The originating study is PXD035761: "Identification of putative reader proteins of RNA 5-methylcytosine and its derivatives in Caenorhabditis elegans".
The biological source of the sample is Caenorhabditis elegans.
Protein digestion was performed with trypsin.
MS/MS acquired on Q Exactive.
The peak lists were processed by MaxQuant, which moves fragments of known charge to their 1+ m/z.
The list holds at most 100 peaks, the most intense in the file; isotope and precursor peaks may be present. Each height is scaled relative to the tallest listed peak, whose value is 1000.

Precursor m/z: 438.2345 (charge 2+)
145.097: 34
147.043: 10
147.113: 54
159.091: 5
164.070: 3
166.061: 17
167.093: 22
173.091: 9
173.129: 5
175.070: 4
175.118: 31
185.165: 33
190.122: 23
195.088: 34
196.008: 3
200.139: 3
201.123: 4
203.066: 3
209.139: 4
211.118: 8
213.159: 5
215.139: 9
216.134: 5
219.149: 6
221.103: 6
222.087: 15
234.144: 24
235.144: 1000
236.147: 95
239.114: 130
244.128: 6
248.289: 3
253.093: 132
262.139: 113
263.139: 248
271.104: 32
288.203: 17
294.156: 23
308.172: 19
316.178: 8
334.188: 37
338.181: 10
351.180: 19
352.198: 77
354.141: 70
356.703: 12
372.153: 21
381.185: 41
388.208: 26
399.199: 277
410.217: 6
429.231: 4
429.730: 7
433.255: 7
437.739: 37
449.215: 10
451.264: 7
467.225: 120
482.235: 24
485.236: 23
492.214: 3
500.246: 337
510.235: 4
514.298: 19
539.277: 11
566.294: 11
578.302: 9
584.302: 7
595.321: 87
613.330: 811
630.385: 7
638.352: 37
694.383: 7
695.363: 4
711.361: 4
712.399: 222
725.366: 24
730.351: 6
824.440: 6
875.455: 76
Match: YVITHDK, 0.99
Modified residues: none
Elemental formula: C40H62N10O12
Calculated monoisotopic mass: 874.4549 Da
Error: -0.5 ppm
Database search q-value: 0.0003
Organism: Caenorhabditis elegans
Observed mass: 874.454 Da
Residues the ladder does not order: none
Annotated peaks: a2 = 235.14 | y5 = 613.33 | y4 = 500.25 | y3 = 399.20 | b2 = 263.14 | y6 = 712.40 | int. HD = 253.09 | int. TH = 239.11 | int. ITHD = 467.23 | y2 = 262.14 | a2 M+1 = 236.15 | y5-H2O = 595.32 | int. ITH = 352.20 | int. THD = 354.14 | y1 = 147.11 | y3-H2O = 381.19 | int. ITH-H2O = 334.19 | int. VI-CO = 185.17 | y4-H2O = 482.24 | y6^2+ = 356.70 | int. IT = 215.14 | int. TH-CO = 211.12 | int. VITH = 451.26 | y6-H2O = 694.38 | y2-H2O = 244.13 | int. TH-H2O = 221.10 | int. VI = 213.16 | p-H2O^2+ = 429.23